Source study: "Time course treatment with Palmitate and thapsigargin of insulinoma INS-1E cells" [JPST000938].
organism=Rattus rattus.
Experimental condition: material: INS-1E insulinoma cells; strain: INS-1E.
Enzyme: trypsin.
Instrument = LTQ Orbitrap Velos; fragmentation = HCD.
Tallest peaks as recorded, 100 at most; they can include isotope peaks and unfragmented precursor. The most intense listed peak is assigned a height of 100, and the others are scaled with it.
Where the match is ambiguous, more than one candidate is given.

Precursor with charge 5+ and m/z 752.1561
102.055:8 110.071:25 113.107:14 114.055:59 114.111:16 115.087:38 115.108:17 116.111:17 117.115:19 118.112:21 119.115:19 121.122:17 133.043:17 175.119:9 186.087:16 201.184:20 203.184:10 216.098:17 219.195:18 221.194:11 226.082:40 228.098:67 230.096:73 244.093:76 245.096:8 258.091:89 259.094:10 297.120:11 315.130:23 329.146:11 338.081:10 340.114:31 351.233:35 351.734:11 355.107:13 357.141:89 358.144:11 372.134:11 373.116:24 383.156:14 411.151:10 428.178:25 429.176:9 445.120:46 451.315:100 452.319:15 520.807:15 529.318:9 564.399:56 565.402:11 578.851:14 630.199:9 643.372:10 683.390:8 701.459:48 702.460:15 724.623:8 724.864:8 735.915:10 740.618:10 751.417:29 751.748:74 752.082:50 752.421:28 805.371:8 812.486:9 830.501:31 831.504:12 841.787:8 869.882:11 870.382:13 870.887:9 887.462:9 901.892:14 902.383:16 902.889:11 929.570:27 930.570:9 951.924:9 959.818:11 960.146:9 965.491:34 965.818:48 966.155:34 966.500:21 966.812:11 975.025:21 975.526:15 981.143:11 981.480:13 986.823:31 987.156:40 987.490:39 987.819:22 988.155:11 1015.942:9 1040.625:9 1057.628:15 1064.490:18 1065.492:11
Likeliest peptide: (ac)-ANEANPC(cam)PC(cam)DIGHRLDYGGM(ox)GQEVQVEHIK(itraq8) (confidence 0.90)
Formula: C150[13C]7H246N47[15N]O53S3
Intensity explained: 63%
Cleavages seen: 13 of 29
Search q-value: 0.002
Protein match: Carboxymethylenebutenolidase homolog (Cmbl, Q7TP52)
Precursor neutral mass: 3755.744 Da
Order not shown by the fragments: A1-N2, N5-C7, P8-M20, G21-Q22
Labelled peaks: immonium E 102.055 | immonium H 110.071 | reporter ion 113.107 | reporter ion 114.111 | reporter ion 115.108 | reporter ion 116.111 | reporter ion 117.115 | reporter ion 118.112 | reporter ion 119.115 | reporter ion 121.122 | immonium C(cam) 133.043 | int. AN 186.087 | int. NE-CO 216.098 | int. NE-H2O 226.082 | b2 228.098 | int. PC(cam)-CO 230.096 | int. NE 244.093 | int. NE isotope 245.096 | int. PC(cam) 258.091 | int. PC(cam) isotope 259.094 | int. NEA-H2O 297.120 | int. NEA 315.130 | a3 329.146 | b3-NH3 340.114 | y3++ 351.233 | y3++ isotope 351.734 | b3 357.141 | b3 isotope 358.144 | int. NPC(cam) 372.134 | int. PC(cam)D 373.116 | b4-NH3 411.151 | b4 428.178 | int. NEAN 429.176 | y1 451.315 | y1 isotope 452.319 | y6-NH3++ 520.807 | y6++ 529.318 | y2 564.399 | y2 isotope 565.402 | y7++ 578.851 | int. PC(cam)PC(cam)D 630.199 | y8++ 643.372 | y3 701.459 | y3 isotope 702.460 | y10++ 735.915 | y4-H2O 812.486 | y4 830.501 | y4 isotope 831.504 | y5 929.570 | y5 isotope 930.570 | y23+++ 986.823 | y23+++ isotope 987.156 | y23+++ 2nd isotope 987.490 | y23+++ 3rd isotope 987.819 | y6 1057.628